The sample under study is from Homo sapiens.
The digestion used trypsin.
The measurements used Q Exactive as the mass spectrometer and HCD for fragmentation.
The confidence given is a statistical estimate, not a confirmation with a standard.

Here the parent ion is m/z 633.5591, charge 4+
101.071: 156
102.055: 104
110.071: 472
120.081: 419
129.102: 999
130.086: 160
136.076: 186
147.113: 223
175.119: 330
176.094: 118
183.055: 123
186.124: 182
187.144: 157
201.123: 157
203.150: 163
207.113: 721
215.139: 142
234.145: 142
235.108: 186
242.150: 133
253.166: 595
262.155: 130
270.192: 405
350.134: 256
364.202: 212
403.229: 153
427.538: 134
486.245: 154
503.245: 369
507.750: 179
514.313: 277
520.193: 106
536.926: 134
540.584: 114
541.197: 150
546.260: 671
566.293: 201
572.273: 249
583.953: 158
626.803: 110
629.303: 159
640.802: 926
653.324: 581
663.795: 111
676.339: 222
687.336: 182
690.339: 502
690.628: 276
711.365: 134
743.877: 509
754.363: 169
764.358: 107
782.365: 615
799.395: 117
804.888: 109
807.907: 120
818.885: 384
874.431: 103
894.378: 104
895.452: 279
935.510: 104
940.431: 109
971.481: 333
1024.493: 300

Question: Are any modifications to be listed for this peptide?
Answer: Negative.

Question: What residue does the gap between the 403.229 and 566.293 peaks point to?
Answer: gap=163.064; residue=tyrosine (Y); residue mass=163.063

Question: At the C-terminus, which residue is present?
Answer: Arginine (R)

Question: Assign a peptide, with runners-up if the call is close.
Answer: {"ERELSQRDEHVQELESYIDR": "99%"}

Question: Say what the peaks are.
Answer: 175.119: y_1 | 403.229: y_3 | 566.293: y_4 | 653.324: y_5 | 782.365: y_6 | 895.452: y_7 | 1024.493: y_8 | 507.750: b_8 2+ | 572.273: b_9 2+ | 640.802: b_10 2+ | 427.538: b_10 3+ | 690.339: b_11 2+ | 754.363: b_12 2+ | 503.245: b_12 3+ | 818.885: b_13 2+ | 546.260: b_13 3+ | 583.953: b_14 3+ | 764.358: y_6-H2O | 102.055: a_1 | 629.303: parent-NH3 4+ | 201.123: int LS | 101.071: Q immonium | 110.071: H immonium | 136.076: Y immonium